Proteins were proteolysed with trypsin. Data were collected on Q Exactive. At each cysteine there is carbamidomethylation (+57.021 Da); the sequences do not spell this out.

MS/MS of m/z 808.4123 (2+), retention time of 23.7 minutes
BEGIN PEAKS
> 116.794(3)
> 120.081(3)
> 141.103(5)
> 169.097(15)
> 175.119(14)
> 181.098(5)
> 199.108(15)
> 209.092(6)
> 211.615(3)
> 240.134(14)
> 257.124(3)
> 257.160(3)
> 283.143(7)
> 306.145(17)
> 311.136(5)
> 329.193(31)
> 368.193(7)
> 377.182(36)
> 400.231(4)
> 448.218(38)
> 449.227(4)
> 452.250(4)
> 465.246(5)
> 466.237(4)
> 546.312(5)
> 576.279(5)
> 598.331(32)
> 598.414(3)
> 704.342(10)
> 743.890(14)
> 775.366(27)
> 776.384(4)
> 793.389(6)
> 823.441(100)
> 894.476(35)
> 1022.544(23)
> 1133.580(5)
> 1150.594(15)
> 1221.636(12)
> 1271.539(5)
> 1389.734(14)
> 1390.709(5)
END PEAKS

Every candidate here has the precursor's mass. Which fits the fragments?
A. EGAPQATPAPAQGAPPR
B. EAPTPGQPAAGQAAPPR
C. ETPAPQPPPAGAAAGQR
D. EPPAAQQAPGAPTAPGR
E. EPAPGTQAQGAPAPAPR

D, that is, EPPAAQQAPGAPTAPGR. b and y ions with a match: 2 for A, 2 for B, 2 for C, 13 for D and 4 for E.

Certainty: 99%
Fragment matches: int PA-CO (141.103), int PA (169.097), y1 (175.119), a2 (199.108), b2-H2O (209.092), int PAA (240.134), int QQ (257.124), b3-H2O (306.145), y3 (329.193), int PAAQ (368.193), b4-H2O (377.182), y4 (400.231), b5-H2O (448.218), int PPAAQ (465.246), b5 (466.237), b6-H2O (576.279), y6 (598.331), b7-H2O (704.342), y16++ (743.890), b8-H2O (775.366), b8 (793.389), y9 (823.441), y10 (894.476), y11 (1022.544), y12-NH3 (1133.580), y12 (1150.594), y13 (1221.636), y15 (1389.734)